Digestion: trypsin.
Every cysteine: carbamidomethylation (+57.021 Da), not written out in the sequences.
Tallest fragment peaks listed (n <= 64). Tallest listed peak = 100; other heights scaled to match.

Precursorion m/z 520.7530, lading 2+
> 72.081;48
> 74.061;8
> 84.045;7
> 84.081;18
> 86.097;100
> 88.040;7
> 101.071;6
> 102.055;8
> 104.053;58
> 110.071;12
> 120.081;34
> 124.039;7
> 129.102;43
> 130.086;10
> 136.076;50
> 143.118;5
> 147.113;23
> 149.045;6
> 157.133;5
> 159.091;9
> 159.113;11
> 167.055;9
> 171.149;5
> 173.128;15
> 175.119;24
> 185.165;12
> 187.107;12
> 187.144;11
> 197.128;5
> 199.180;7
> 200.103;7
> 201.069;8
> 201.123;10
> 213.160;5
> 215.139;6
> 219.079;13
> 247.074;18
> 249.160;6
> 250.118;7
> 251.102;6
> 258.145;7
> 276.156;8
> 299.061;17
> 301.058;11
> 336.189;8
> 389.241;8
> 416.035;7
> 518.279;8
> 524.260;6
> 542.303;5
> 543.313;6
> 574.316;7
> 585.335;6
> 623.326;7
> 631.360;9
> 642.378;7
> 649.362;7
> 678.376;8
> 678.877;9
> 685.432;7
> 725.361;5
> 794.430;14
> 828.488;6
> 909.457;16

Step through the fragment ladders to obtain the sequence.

The precursor appears at m/z 520.7530 with charge 2+; its neutral mass is 1039.491 Da.

y series | from C-terminus | start H2O + H+ (19.018):
y1 147.113: +128.095 = K
y2 276.156: +129.043 = E
y3 389.241: +113.085 = L/I
y4 518.279: +129.038 = E
y5 631.360: +113.081 = L/I
y6 794.430: +163.070 = Y
y7 909.457: +115.027 = D
The whole peptide (MH+) lies 131.04 above the last y ion, matching M

The peptide MDYLEIEK is the match, with a theoretical mass of 1039.490 Da. The masses do not tell L from I, so that choice is not read from the ladders.

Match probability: 99%
Annotation: imm. L/I (86.097), imm. M (104.053), imm. Y (136.076), y1-H2O (129.102), y1 (147.113), imm. K-NH3 (84.081), b2 (247.074), y7 (909.457), y6 (794.430), a2 (219.079), y1-NH3 (130.086), y5 (631.360), y4 (518.279), y2 (276.156), y3 (389.241), imm. E (102.055), imm. E-H2O (84.045), imm. D (88.040), y2-H2O (258.145)